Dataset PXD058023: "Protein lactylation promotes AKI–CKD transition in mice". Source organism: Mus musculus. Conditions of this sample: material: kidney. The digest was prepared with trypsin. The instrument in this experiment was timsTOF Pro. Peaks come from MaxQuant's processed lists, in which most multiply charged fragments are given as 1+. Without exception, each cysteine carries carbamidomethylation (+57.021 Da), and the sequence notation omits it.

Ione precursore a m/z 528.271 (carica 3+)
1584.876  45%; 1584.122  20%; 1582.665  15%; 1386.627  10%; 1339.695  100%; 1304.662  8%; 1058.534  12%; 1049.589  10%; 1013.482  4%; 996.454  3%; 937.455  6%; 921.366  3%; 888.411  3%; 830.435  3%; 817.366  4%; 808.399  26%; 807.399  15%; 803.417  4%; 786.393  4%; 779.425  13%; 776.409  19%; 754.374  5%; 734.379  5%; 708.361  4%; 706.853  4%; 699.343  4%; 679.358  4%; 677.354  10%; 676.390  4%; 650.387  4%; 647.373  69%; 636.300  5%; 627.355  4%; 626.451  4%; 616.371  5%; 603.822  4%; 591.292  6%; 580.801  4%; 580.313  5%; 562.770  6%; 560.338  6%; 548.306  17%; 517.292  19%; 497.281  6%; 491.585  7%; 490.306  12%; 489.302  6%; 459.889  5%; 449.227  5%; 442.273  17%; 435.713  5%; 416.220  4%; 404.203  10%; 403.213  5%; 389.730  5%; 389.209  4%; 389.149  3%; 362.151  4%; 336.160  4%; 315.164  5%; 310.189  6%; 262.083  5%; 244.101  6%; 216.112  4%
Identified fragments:
647.373 b5
776.409 b6
548.306 b4
807.399 y7
404.203 y7^2
489.302 y4
560.338 y5
706.853 y11^2
389.149 internal-VEC
Assignment: AVK(+86.04)YVECSALTQK
Match confidence: 80%